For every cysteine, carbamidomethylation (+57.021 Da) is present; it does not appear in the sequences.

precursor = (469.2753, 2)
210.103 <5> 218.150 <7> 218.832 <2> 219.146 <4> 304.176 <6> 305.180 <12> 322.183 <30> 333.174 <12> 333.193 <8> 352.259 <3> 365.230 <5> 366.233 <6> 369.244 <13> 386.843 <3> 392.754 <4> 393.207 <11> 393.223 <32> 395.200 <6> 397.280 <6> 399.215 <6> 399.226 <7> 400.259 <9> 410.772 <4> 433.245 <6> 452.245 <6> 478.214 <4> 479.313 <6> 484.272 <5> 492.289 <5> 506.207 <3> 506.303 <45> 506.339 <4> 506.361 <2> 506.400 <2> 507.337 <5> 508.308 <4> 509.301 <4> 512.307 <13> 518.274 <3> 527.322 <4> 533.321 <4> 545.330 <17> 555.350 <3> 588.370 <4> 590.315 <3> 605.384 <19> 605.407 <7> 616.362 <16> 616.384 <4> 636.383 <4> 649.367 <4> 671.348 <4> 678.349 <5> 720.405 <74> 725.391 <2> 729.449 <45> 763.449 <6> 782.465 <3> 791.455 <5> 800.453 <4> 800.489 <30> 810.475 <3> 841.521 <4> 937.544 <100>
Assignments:
y2+ +AK	218.150
y3+ +D	333.174
y5+ +LV	545.330
y6+ +A	616.362
y7+ +L	729.449
y7++	365.230
y8+ +A	800.489
b3+ +HAL	322.183
b4+ +A	393.223
b5+ +L	506.303
b6+ +V	605.384
b7+ +D	720.405
b8+ +A	791.455
y5-H2O+	527.322
y8-H2O+	782.465
b3-H2O+	304.176
a8+	763.449
precursor+	937.544
int(LALV)	397.280
int(ALVD)	399.226
Possible sequences:
1. HALALVDAK [99%]
Formula: C42H72N12O12
Matched intensity: 68%
Cleavages seen: 8 of 8
Organism: Caulobacter vibrioides
Measured neutral mass: 936.536 Da
Order not shown by the fragments: none

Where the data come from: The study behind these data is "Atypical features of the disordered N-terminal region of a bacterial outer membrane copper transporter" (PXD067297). The material is from Caulobacter vibrioides NA1000. Recorded for this sample: strain: NA1000; medium: PYE. Digestion: trypsin. Acquired on timsTOF Pro.